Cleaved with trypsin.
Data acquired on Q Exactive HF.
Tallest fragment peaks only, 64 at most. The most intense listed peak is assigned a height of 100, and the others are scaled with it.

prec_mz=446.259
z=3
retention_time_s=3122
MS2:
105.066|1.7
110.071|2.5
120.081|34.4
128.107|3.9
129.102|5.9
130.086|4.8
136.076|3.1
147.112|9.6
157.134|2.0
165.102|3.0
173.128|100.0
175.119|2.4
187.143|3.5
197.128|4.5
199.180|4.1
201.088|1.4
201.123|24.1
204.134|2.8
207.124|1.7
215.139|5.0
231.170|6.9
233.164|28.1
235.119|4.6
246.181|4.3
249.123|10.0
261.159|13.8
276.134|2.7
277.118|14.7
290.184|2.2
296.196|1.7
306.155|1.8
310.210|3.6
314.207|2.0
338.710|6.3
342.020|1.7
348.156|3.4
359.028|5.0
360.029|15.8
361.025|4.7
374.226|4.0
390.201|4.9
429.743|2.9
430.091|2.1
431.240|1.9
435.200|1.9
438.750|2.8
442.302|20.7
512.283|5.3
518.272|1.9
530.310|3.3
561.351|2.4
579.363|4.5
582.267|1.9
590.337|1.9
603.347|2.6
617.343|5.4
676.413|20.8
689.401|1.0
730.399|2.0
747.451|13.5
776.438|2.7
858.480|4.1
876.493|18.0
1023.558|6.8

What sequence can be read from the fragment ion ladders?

The uncharged mass of the precursor at m/z 446.259 (3+) is 1335.755 Da.

The y series goes from the C-terminus, and its starting value is water plus a proton (19.018):
y1 147.112: +128.094 = K
y2 246.181: +99.069 = V
y4 442.302: +196.121 = a mass that would fit P + V
y5 579.363: +137.061 = H
y6 676.413: +97.050 = P
y7 747.451: +71.038 = A
y8 876.493: +129.042 = E
y9 1023.558: +147.065 = F
What remains between the final y ion and the whole peptide (MH+)? 313.20 = a gap of unknown composition

In the b series, reading runs from the N-terminus and begins at a proton (1.007):
b2 201.123: +200.116 = a mass that would fit L/I + S, or T + V
b3 314.207: +113.084 = L/I

These steps get as far as <200.116>LFEAPH<196.121>VK, leaving the gaps open. Any L could be I.

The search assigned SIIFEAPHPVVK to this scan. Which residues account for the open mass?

200.116 Da is SI, whose residues add up to 200.116.
196.121 Da is PV, whose residues add up to 196.121.
Total: 1335.755 Da calculated, 1335.755 Da from the precursor.

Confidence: secure, 99%
Assignments:
- immonium H, 110.071
- immonium F, 120.081
- y(1)-H2O, 129.102
- y(1)-NH3, 130.086
- y(1), 147.112
- y(3)^2, 173.128
- internal PV, 197.128
- internal EA, 201.088
- b(2), 201.123
- internal PH-CO, 207.124
- internal IF-CO, 233.164
- internal PH, 235.119
- y(2), 246.181
- internal FE-CO, 249.123
- internal IF, 261.159
- internal FE, 277.118
- y(5)^2, 290.184
- b(3)-H2O, 296.196
- internal APH, 306.155
- b(3), 314.207
- y(6)^2, 338.710
- internal FEA, 348.156
- y(7)^2, 374.226
- internal IFE, 390.201
- y(8)-H2O^2, 429.743
- internal PHPV, 431.240
- internal EAPH, 435.200
- y(8)^2, 438.750
- y(4), 442.302
- y(9)^2, 512.283
- internal PHPVV, 530.310
- y(5), 579.363
- y(6), 676.413
- y(7), 747.451
- y(8)-H2O, 858.480
- y(8), 876.493
- y(9), 1023.558